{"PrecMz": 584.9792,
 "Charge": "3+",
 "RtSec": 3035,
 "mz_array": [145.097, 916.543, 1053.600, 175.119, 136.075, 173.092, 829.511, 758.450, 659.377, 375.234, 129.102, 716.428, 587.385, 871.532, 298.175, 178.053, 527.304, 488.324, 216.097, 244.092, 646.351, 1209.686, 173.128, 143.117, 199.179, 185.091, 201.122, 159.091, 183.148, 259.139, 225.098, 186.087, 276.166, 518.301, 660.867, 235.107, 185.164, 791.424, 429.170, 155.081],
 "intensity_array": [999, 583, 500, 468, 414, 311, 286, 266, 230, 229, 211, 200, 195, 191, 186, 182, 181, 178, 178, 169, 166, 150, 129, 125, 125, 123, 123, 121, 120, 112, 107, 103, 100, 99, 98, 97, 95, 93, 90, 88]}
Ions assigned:
  145.097 a2
  916.543 y8
  1053.600 y9
  175.119 y1
  173.092 b2
  829.511 y7
  375.234 y3
  716.428 y6
  587.385 y5
  527.304 y9^2+
  216.097 internal NE-28
  244.092 internal NE
  1209.686 y11
  173.128 internal SL-28
  201.122 internal SL
  259.139 a3
  225.098 internal HS
  186.087 internal AN
  276.166 y2
  518.301 y9-18^2+
  660.867 y12-17^2+
  429.170 internal NEQG
  155.081 b2-18
Sequences that fit: {"TANEQGVHSLEVLVTR": 0.99}
PTMs: none | Molecular formula: C74H125N23O26 | Calculated mass: 1751.9166 Da | Error: -0.5 ppm | Share of listed intensity explained: 65% | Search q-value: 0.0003 | Protein: Mitochondrial disaggregase (Clpb, Q60649) | Species: Mus musculus

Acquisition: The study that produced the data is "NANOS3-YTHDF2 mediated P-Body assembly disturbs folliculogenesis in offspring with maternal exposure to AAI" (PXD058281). The sample derives from Mus musculus. Conditions of this sample: extract: DDX6 immunoprecipitation. Digested with trypsin. The instrument in this experiment was Q Exactive HF; ions were fragmented by HCD.